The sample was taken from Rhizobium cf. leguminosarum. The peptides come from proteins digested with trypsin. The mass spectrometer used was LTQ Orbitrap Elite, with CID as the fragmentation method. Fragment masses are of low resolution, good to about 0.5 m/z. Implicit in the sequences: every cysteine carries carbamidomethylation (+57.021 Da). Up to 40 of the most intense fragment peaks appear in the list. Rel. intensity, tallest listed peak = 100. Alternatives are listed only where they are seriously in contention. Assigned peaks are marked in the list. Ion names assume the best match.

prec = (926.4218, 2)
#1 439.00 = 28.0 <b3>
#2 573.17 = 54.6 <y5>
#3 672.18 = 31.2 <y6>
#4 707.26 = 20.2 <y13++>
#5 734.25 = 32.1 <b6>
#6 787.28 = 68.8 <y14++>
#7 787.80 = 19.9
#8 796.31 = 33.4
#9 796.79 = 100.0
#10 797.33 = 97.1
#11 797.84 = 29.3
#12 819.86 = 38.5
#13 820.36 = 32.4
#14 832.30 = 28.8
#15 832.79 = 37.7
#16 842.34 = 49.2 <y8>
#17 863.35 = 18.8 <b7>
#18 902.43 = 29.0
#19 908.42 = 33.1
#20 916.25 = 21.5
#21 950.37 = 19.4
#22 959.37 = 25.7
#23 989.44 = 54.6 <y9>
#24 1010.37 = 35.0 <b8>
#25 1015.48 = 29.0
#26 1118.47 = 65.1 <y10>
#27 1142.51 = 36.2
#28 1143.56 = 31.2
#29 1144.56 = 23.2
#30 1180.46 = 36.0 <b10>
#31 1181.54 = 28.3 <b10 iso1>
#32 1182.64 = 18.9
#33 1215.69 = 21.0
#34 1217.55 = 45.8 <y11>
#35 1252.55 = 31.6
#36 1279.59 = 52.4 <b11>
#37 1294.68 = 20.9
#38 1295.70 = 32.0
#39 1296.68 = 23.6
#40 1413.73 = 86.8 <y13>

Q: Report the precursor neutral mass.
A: 1850.829 Da, calculated as (m/z − 1.00728) × 2.

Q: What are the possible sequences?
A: DYCPVVEFGLVGQTMH
Conf.: 99%

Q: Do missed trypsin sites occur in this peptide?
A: No site was missed.